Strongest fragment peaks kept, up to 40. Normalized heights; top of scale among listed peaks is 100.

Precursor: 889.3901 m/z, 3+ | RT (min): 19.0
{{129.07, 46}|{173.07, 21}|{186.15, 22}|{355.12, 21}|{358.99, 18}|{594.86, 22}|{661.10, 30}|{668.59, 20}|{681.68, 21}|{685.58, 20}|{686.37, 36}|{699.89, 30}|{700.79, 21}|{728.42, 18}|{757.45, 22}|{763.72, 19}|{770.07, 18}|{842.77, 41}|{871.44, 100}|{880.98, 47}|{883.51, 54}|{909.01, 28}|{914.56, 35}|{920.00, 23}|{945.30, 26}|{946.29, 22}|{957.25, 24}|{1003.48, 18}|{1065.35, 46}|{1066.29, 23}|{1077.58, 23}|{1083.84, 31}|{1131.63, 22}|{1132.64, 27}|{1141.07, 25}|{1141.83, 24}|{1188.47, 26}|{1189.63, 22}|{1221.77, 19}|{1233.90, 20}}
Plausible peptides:
#1 SLGKDGGLDDDEEEEDLDEGSGTKR - 90%
Precursor error: +0.4 ppm; Share of listed intensity explained: 23%; Bonds covered: 6 of 24; From protein: General transcription factor 3C polypeptide 1 (Gtf3c1, Q8K284); Taxon: Mus musculus; Observed mass: 2665.148 Da
Fragment ions:
{{129.07, 46} (?)|{173.07, 21} (a(2)+)|{186.15, 22} (?)|{355.12, 21} (?)|{358.99, 18} (?)|{594.86, 22} (?)|{661.10, 30} (?)|{668.59, 20} (y(12)++)|{681.68, 21} (?)|{685.58, 20} (?)|{686.37, 36} (?)|{699.89, 30} (?)|{700.79, 21} (?)|{728.42, 18} (b(8)+)|{757.45, 22} (?)|{763.72, 19} (?)|{770.07, 18} (?)|{842.77, 41} (?)|{871.44, 100} (?)|{880.98, 47} (?)|{883.51, 54} (prec-H2O+++)|{909.01, 28} (?)|{914.56, 35} (?)|{920.00, 23} (?)|{945.30, 26} (?)|{946.29, 22} (?)|{957.25, 24} (?)|{1003.48, 18} (?)|{1065.35, 46} (?)|{1066.29, 23} (?)|{1077.58, 23} (y(10)+)|{1083.84, 31} (y(20)++)|{1131.63, 22} (?)|{1132.64, 27} (?)|{1141.07, 25} (y(21)++)|{1141.83, 24} (?)|{1188.47, 26} (y(11)-H2O+)|{1189.63, 22} (y(11)-H2O+ 13C)|{1221.77, 19} (?)|{1233.90, 20} (y(23)++)}

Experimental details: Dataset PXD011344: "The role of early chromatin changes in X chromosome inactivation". Sample origin: Mus musculus. Experimental condition: strain: TX1072 female embryonic stem cell line or derived clone; material: embryonic stem cell nuclear extract; extract: anti-FLAG immunoprecipitation, on-bead digest. Digestion was done with trypsin. Fragmentation was carried out by HCD, with Orbitrap Fusion as the instrument. Fragment masses are of low resolution, good to about 0.5 m/z.